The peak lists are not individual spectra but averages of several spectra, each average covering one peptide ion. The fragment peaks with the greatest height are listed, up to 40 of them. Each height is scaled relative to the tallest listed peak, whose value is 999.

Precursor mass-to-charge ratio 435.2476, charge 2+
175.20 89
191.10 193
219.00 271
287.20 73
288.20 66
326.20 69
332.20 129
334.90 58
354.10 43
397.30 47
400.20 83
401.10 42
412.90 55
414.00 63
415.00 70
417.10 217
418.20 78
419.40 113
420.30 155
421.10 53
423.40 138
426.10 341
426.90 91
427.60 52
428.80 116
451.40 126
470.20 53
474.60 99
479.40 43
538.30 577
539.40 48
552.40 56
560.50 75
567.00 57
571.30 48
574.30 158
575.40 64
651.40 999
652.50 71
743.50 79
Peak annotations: {"y1": 175.20, "y2": 288.20, "y3": 451.40, "y4": 538.30, "y5": 651.40, "y5^2": 326.20, "y6^2": 400.20, "b2": 219.00, "b3": 332.20, "a2": 191.10, "precursor-H2O^2": 426.10, "y4+i": 539.40, "y5+i": 652.50}
Call: AFISYLR
Match probability: 99%
Other contenders: none in contention
Modifications: none
Calculated mass: 868.4807 Da
Cleavages seen: 6 of 6
Protein: ATP-dependent RNA helicase dbp4 (dbp4, Q9UTP9)
Position in protein: 441-447
Species: Schizosaccharomyces pombe
Stretches of unproven order: none

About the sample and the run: The origin of the sample is Schizosaccharomyces pombe. Peptides were fragmented with CID. Fragments were measured at unit resolution, so match them within 0.5 m/z.